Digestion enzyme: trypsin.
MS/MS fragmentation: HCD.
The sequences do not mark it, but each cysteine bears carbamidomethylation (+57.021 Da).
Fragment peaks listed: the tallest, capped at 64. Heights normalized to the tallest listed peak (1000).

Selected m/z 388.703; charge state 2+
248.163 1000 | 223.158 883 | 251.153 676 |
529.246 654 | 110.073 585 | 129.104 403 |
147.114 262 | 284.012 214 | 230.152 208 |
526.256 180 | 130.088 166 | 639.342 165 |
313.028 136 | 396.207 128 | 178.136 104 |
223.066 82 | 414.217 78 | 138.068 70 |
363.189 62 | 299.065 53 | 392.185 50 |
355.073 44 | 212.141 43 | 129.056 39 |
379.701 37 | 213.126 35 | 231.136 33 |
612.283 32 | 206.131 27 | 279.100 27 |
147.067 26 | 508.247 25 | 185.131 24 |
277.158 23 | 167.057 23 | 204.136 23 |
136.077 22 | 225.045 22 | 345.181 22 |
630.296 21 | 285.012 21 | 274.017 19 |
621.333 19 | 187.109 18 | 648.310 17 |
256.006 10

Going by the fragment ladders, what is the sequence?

With a charge of 2+, the precursor at m/z 388.703 amounts to 775.391 Da as a neutral molecule.

We read the y series from the C-terminus, starting from water plus a proton (19.018):
y1 147.114: +128.096 = K
y2 248.163: +101.049 = T
y3 363.189: +115.026 = D
y4 526.256: +163.067 = Y
y5 639.342: +113.086 = L/I
Subtracting the last y ion from MH+: 137.06 = H

b series, N-terminal residue first, counted from a proton (1.007):
b2 251.153: +250.146 = tentatively H + L/I, order unknown
b3 414.217: +163.064 = Y
b4 529.246: +115.029 = D
b5 630.296: +101.050 = T
Going from the last b ion to the whole peptide (MH+ minus water): 128.09 = K

Calculated mass 775.386 Da; matched peptide HIYDTK. The steps do not tell L from I, so the letters chosen there are not shown by the ladders.

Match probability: 0.99
Identified fragments: 147.114 y1, 248.163 y2, 363.189 y3, 526.256 y4, 639.342 y5, 251.153 b2, 414.217 b3, 529.246 b4, 630.296 b5, 129.104 y1-H2O, 130.088 y1-NH3, 230.152 y2-H2O, 231.136 y2-NH3, 345.181 y3-H2O, 508.247 y4-H2O, 621.333 y5-H2O, 396.207 b3-H2O, 612.283 b5-H2O, 223.158 a2, 379.701 p-H2O²⁺, 277.158 int(IY), 279.100 int(YD), 392.185 int(IYD), 110.073 H immonium, 136.077 Y immonium